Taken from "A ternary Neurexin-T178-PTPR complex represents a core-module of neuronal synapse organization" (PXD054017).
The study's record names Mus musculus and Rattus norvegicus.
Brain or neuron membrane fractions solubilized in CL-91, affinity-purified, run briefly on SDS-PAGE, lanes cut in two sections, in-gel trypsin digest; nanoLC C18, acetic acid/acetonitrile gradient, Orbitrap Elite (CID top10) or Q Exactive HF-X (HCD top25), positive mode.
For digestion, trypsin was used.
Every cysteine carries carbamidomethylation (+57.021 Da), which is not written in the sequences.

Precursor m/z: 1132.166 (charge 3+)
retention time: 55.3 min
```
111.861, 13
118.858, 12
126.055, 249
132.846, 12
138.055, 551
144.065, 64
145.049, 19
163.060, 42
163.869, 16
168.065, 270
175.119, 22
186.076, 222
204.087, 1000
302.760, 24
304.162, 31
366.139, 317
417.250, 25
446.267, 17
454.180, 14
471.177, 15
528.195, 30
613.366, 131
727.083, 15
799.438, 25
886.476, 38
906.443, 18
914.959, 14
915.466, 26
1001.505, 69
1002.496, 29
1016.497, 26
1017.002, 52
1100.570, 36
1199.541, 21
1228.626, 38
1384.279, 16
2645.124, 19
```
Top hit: SGGNATLQVDSWPVIER with an N-glycan of about 1566 Da, composition not settled 0.90
Fragment annotation: HexNAc fragment at 138.055, HexNAc fragment at 144.065, HexNAc-2H2O at 168.065, y1 at 175.119, HexNAc-H2O at 186.076, HexNAc at 204.087, y2 at 304.162, HexHexNAc at 366.139, y3 at 417.250, b6-NH3 at 471.177, Hex2HexNAc at 528.195, y5 at 613.366, y6 at 799.438, y7 at 886.476, Y0++ at 914.959, Y0++ isotope at 915.466, y8 at 1001.505, Y1++ at 1016.497, Y1++ isotope at 1017.002, y9 at 1100.570, b12-NH3 at 1199.541, y10 at 1228.626